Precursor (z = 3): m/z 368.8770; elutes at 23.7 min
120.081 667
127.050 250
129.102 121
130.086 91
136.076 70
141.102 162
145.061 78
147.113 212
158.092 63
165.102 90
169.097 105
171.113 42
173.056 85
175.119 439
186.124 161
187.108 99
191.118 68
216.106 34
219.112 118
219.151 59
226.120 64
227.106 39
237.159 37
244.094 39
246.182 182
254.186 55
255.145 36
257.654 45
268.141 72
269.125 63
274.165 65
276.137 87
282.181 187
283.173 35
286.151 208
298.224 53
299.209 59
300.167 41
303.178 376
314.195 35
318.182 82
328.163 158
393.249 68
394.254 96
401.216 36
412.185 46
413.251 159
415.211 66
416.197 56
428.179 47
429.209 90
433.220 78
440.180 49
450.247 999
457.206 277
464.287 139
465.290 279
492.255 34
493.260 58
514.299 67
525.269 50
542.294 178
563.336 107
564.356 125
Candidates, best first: {"LK[Carbamidomethyl]NELFQR": "65%", "[Carbamidomethyl]-LKNELFQR": "25%"}
The doubt is over which residue is modified.
Protein: Hydroxyacyl-coenzyme A dehydrogenase, mitochondrial (Hadh, Q61425); Species: Mus musculus; Observed mass: 1103.609 Da
Peak annotations (first sequence):
mz,ion
175.12,y1
303.18,y2
450.25,y3
563.34,y4
299.21,b2
413.25,b3
542.29,b4
158.09,y1-NH3
286.15,y2-NH3
433.22,y3-NH3
282.18,b2-NH3
141.10,b2-H2O 2+
525.27,b4-NH3
514.30,a4
244.09,internal NE
276.14,internal FQ
300.17,internal K[Carbamidomethyl]N
429.21,internal K[Carbamidomethyl]NE
120.08,Imm-F

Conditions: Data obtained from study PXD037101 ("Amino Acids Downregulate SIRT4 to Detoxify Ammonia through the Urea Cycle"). The sample originates from Mus musculus. FASP digestion with trypsin, immunoaffinity enrichment of carbamyl-lysine peptides with a pan-anti-carbamyl lysine antibody, desalting; nanoLC C18 reversed-phase on an Orbitrap Fusion Lumos, data-dependent acquisition with HCD fragmentation. Digestion was done with trypsin. Peptides were fragmented with HCD and the spectra were recorded on Orbitrap Fusion Lumos.